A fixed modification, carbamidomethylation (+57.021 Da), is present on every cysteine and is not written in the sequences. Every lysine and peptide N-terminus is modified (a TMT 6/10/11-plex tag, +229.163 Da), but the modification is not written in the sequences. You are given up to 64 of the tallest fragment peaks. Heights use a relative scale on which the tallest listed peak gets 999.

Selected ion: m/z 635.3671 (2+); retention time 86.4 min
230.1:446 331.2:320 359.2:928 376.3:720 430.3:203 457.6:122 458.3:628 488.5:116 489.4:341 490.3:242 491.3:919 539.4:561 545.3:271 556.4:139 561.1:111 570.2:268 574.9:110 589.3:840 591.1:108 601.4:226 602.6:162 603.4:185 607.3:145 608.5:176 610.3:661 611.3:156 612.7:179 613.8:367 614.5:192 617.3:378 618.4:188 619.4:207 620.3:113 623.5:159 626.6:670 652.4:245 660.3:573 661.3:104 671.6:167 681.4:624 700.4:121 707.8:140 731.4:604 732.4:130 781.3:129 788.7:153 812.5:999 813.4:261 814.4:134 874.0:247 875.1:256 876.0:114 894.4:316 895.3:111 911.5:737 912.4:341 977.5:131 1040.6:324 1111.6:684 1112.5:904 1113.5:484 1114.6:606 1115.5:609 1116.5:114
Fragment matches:
| m/z | ion |
|---|---|
| 376.3 | y1 +K |
| 539.4 | y2 +Y |
| 610.3 | y3 +A |
| 681.4 | y4 +A |
| 812.5 | y5 +M |
| 911.5 | y6 +V |
| 359.2 | b1 +E |
| 458.3 | b2 +V |
| 589.3 | b3 +M |
| 660.3 | b4 +A |
| 731.4 | b5 +A |
| 894.4 | b6 +Y |
| 331.2 | a1 |
| 430.3 | a2 |
| 626.6 | precursor-H2O^2+ |
| 611.3 | y3 isotope |
| 661.3 | b4 isotope |
| 732.4 | b5 isotope |
| 813.4 | y5 isotope |
| 895.3 | b6 isotope |
| 912.4 | y6 isotope |
Sequence: EVMAAYK, 99%
Modified residues: only the fixed ones; Formula: C52[13C]8H98N10[15N]2O15S; Species: Mus musculus; Neutral mass: 1268.720 Da

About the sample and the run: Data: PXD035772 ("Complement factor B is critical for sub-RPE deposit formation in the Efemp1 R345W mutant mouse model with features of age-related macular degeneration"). Sample origin: Mus musculus. Protease used: trypsin. For these measurements the instrument was Orbitrap Fusion Lumos and fragmentation was done by CID. Fragment m/z values are accurate only to about 0.5.